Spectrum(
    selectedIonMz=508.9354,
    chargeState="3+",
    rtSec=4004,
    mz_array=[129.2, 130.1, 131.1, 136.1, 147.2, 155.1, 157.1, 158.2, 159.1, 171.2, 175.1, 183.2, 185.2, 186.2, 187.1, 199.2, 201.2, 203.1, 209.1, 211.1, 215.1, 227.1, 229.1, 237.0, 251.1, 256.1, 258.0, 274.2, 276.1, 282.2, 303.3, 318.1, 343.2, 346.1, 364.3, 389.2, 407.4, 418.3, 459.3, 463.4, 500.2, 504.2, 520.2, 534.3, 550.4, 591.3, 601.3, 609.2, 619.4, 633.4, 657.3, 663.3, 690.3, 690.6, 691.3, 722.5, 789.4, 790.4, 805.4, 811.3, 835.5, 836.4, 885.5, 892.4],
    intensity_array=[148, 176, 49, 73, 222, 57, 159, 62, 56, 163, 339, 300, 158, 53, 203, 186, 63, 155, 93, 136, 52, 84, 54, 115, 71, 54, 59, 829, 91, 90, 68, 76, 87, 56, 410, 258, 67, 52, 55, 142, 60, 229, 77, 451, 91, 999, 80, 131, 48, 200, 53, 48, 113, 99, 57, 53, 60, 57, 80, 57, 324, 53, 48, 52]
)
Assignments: y1 +R at 175.1 | y2 +V at 274.2 | y3 +D at 389.2 | y4 +D at 504.2 | y5 +S at 591.3 | y6 +V at 690.3 | y7 +D at 805.4 | y8 +S at 892.4 | b2 +LL at 227.1 | b3 +H at 364.3 | b4 +V at 463.4 | b5 +A at 534.3 | b6 +V at 633.4 | b8 +SD at 835.5 | b8(2+) at 418.3 | y1-18 at 157.1 | b2-18 at 209.1 | a2 at 199.2 | b8+i at 836.4
Interpretation: LLHVAVSDVSDDVR
Match probability: 99%
Elemental formula: C65H109N19O23 | Monoisotopic mass: 1523.7944 Da | Bond coverage: 12 of 13 | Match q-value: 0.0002 | Residues whose order the peaks leave open: none

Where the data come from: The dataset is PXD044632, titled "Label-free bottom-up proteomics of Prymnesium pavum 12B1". Biological source: Prymnesium parvum. Conditions of this sample: strain: 12B1; material: lyophilized cell pellet; extract: tryptic peptides (urea/SDS lysate). Proteins were digested with trypsin. Fragmentation by HCD; spectra measured on Orbitrap Fusion. MS2 resolution: low (0.5 m/z tolerance).